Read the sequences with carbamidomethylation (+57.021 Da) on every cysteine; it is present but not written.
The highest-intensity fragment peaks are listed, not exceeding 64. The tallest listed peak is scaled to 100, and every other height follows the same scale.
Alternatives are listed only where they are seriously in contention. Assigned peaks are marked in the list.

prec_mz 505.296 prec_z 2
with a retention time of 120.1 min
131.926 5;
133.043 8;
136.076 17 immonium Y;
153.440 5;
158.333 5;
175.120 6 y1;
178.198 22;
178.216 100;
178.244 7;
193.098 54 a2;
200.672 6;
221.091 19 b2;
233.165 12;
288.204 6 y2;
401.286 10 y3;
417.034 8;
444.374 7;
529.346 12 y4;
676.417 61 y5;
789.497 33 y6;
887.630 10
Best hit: GYLFQLLR
Match confidence: secure
Other possibilities: -
Mods: none
Formula: C49H76N12O11
Monoisotopic mass: 1008.5757 Da
Peptide ends: one end was not made by the enzyme
Order not shown by the fragments: G1-Y2

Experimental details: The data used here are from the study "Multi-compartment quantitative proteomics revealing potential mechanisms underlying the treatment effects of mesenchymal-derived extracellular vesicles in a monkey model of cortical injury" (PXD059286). The sample analysed here came from Macaca mulatta. Recorded for this sample: material: depleted plasma; health: cortical injury of primary motor cortex; time: 14 days after injury (before second infusion). Enzymatic digestion was performed using trypsin. Spectra from Orbitrap Fusion Lumos, fragmentation method HCD.